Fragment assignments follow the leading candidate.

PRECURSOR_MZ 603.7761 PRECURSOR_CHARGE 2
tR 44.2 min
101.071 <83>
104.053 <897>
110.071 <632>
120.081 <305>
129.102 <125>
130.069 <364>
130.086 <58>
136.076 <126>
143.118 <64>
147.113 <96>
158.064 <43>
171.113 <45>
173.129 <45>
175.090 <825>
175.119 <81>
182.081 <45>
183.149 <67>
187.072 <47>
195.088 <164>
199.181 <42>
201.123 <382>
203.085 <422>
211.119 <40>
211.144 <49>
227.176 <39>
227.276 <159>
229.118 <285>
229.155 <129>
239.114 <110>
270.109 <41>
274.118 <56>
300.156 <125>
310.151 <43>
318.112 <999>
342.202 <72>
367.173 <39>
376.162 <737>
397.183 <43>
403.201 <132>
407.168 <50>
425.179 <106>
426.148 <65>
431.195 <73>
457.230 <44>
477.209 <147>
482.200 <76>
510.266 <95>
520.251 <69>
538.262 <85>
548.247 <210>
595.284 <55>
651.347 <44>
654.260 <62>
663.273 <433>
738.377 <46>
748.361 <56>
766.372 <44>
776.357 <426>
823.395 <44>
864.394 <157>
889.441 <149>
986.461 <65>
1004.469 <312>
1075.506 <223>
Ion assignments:
m/z 182.081: y1 +Y
m/z 376.162: y3 +HG
m/z 477.209: y4 +T
m/z 548.247: y5 +A
m/z 663.273: y6 +D
m/z 776.357: y7 +L
m/z 889.441: y8 +L
m/z 1004.469: y9 +D
m/z 1075.506: y10 +A
m/z 538.262: y10++
m/z 203.085: b2 +MA
m/z 318.112: b3 +D
m/z 431.195: b4 +L
m/z 986.461: y9-H2O
m/z 175.090: a2
m/z 403.201: a4
m/z 187.072: AD internal
m/z 195.088: HG internal
m/z 199.181: LL-CO internal
m/z 201.123: DL-CO internal
m/z 211.119: TH-CO internal
m/z 227.176: LL internal
m/z 229.118: DL internal
m/z 239.114: TH internal
m/z 300.156: ADL internal
m/z 310.151: ATH internal
m/z 342.202: DLL internal
m/z 367.173: ATHG internal
m/z 425.179: DATH internal
m/z 457.230: DLLD internal
m/z 104.053: Imm-M
m/z 110.071: Imm-H
m/z 136.076: Imm-Y
Candidate: MADLLDATHGY [almost certain, 99%]
Calculated mass: 1205.5387 Da | Bonds covered: 9 of 10 | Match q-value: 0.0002 | Termini: one end was not made by the enzyme

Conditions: The protease used was trypsin. Precursor fragmentation: HCD.